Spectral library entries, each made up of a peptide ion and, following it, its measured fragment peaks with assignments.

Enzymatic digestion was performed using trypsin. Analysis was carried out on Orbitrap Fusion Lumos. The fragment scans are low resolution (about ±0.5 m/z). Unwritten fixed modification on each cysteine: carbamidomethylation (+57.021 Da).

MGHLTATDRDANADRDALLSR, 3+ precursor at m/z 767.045
175.11 : 0.050 y1
326.15 : 0.080 b3
415.90 : 0.183 y7++
559.51 : 0.133 y5
569.23 : 0.050
601.58 : 0.593 y11++
639.27 : 0.061
662.17 : 0.061
665.33 : 0.090
667.52 : 0.052
674.45 : 0.084 y6
682.73 : 0.058
691.84 : 0.055
694.89 : 0.096
699.00 : 0.159
704.61 : 0.176 y19+++
709.64 : 0.084
712.04 : 0.057
715.00 : 0.079
718.48 : 0.079
723.47 : 0.125 y20+++
726.75 : 0.097
727.81 : 0.117
732.44 : 0.099
734.54 : 0.078
737.11 : 0.225 y13++
740.74 : 0.094
744.21 : 0.063
747.39 : 0.143
749.77 : 0.066
752.72 : 0.257
755.59 : 0.265
758.45 : 0.086
761.46 : 1.000 precursor-H2O+++
813.15 : 0.087
822.48 : 0.086
827.27 : 0.106 b8
829.51 : 0.060
836.55 : 0.057
850.18 : 0.055
862.54 : 0.051
870.88 : 0.114 b16++
871.67 : 0.237
897.46 : 0.057 b17-H2O++
900.99 : 0.106
912.58 : 0.081
922.58 : 0.282
931.15 : 0.080 y17++
948.93 : 0.048
954.69 : 0.113
957.57 : 0.075
963.36 : 0.050 b18++
979.16 : 0.253
987.13 : 0.052
1020.00 : 0.054
1041.55 : 0.073
1045.58 : 0.071
1049.30 : 0.064
1054.32 : 0.134 b20-H2O++
1063.33 : 0.151 b20++
1072.06 : 0.107
1098.59 : 0.302 b10
1228.74 : 0.074
1469.75 : 0.176 b14
Assignment confidence: very high, 99%

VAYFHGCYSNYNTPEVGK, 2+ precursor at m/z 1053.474
204.31 : 0.177 y2
227.07 : 0.160
285.19 : 0.083 y3-H2O
303.24 : 0.240 y3
326.30 : 0.132
334.20 : 0.160 b3
511.33 : 0.087 y5-H2O or y9++
529.34 : 1.000 y5
590.38 : 0.302 a5
618.38 : 0.251 b5
630.47 : 0.225 y6
675.39 : 0.149 b6
682.05 : 0.131 b11++
685.27 : 0.096
727.46 : 0.082 y7-NH3
739.13 : 0.085
744.44 : 0.220 y7
780.60 : 0.097
789.57 : 0.157 b13++
807.45 : 0.103 a7
813.64 : 0.274 y14++
835.42 : 0.229 b7
869.54 : 0.089
874.46 : 0.084
886.65 : 0.129
893.70 : 0.092
907.57 : 0.189 y8
960.50 : 0.223
968.66 : 0.124 y16++
970.53 : 0.131 a8
975.54 : 0.178
996.46 : 0.122
998.48 : 0.244 b8
1000.69 : 0.096
1021.47 : 0.106 y9
1029.52 : 0.086
1035.58 : 0.113
1044.95 : 0.318 precursor-H2O++
1067.51 : 0.113 b9-H2O
1085.57 : 0.116 b9
1097.55 : 0.144
1108.58 : 0.213 y10
1132.52 : 0.382
1181.56 : 0.122 b10-H2O
1199.54 : 0.430 b10
1271.68 : 0.172 y11
1278.66 : 0.086
1306.64 : 0.097
1334.70 : 0.150
1362.61 : 0.457 b11
1407.63 : 0.089
1431.73 : 0.223 y12
1459.72 : 0.097 b12-NH3
1470.70 : 0.175 y13-H2O
1476.67 : 0.524 b12
1488.71 : 0.766 y13
1516.69 : 0.117
1533.71 : 0.280
1549.73 : 0.129 a13
1559.67 : 0.435 b13-H2O
1577.69 : 0.445 b13
1625.80 : 0.376 y14
1803.81 : 0.187 b15
1902.95 : 0.109 b16
Assignment confidence: very high, 99%

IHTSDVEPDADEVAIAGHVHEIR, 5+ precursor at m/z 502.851
175.19 : 0.087 y1
185.15 : 0.074
201.23 : 0.081
213.13 : 0.119
251.14 : 0.179 b2
284.24 : 0.099
288.21 : 0.183 y2
385.16 : 0.075
395.75 : 0.180
399.20 : 0.219
402.21 : 0.082
415.21 : 0.143
417.27 : 0.090 y3
424.24 : 0.222
428.88 : 0.079
459.86 : 0.662 y8++
489.48 : 0.075
491.87 : 0.095
507.48 : 0.077 y9-H2O++
516.58 : 0.599 y9++
528.20 : 0.237
529.34 : 0.090
536.31 : 0.225 b5-H2O or y4-H2O
538.66 : 0.107
540.32 : 0.097
545.47 : 0.089
552.00 : 0.875 y10++
554.36 : 1.000 y4 or b5
570.96 : 0.125
577.15 : 0.935 y16+++
586.64 : 0.103
587.94 : 0.344
588.74 : 0.111
601.33 : 0.243 y11++
625.35 : 0.204 a6
627.39 : 0.145
630.49 : 0.281
631.58 : 0.116
635.55 : 0.181
637.38 : 0.089
640.59 : 0.273
648.41 : 0.117
653.36 : 0.867 b6 or y5
654.24 : 0.112
656.96 : 0.076 y12-H2O++
665.70 : 0.620 y12++
666.45 : 0.282
670.53 : 0.113
698.38 : 0.170
705.66 : 0.080
709.53 : 0.111
723.66 : 0.247 y13++
729.42 : 0.135
759.20 : 0.429 y14++
764.39 : 0.167 b7-H2O
769.49 : 0.140
773.52 : 0.076 y6-NH3
782.46 : 0.415 b7
816.70 : 0.488 y15++
847.53 : 0.296 y7
866.59 : 0.089
918.57 : 0.427 y8
1031.66 : 0.133 y9
1102.65 : 0.137 y10
Assignment confidence: very high, 99%